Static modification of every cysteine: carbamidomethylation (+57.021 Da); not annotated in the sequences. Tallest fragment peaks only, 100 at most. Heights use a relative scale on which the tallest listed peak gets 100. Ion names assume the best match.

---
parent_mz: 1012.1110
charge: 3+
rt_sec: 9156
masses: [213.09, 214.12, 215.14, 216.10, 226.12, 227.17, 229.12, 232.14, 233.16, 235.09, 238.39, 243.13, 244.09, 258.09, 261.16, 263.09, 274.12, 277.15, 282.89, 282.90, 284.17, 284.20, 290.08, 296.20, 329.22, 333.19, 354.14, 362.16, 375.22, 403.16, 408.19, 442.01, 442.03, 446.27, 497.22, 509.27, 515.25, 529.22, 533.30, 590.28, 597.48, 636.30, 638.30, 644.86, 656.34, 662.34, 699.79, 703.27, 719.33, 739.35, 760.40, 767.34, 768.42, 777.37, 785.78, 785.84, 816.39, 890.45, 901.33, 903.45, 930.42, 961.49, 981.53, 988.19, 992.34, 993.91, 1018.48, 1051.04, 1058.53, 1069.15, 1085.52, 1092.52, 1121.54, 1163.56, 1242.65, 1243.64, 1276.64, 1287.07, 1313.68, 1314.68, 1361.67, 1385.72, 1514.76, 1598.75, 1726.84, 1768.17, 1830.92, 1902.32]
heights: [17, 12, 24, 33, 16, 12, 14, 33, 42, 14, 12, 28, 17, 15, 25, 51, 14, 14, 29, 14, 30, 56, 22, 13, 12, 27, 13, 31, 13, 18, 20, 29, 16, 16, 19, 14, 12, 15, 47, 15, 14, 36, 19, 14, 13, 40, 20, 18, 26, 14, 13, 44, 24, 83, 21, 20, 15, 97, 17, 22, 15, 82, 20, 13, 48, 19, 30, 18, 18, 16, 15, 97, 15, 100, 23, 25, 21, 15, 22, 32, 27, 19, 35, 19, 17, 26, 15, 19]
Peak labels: {"232.14": "y2", "235.09": "a2", "263.09": "b2", "274.12": "AMA internal", "333.19": "y3", "362.16": "b3", "403.16": "CEI internal", "446.27": "y4", "533.30": "y5", "638.30": "b5", "662.34": "y6", "739.35": "a6", "767.34": "b6", "777.37": "y7", "890.45": "y8", "961.49": "y9", "1092.52": "y10", "1163.56": "y11", "1276.64": "y12"}
Putative peptide: MMVYLEPSSDNMACEIAMALDESLTGR
Est. probability: 99%
Formula: C125H204N32O45S5
Theoretical neutral mass: 3033.3262 Da
Intensity explained: 37%
Bond coverage: 15 of 26
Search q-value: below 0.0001
Source protein: N-alpha-acetyltransferase 15, NatA auxiliary subunit a (NAA15, A0A671VBG6)
Protein positions: 792-818
Protein's organism: Sparus aurata
Neutral mass: 3033.311 Da
Probable second peptide in the scan: GLLFLETSALASTNVEAAFNNVLEEIHK, charge 3, m/z 1010.87; its peaks: y2 284.17, b3 284.20, y6 768.42, y8 981.53, y10 1242.65, y11 1313.68

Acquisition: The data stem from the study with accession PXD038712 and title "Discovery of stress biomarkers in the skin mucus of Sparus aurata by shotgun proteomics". The sample was prepared from Sparus aurata. Conditions of this sample: material: skin mucus; treatment: hypoxia. Proteolytic enzyme: trypsin. Recorded on Q Exactive.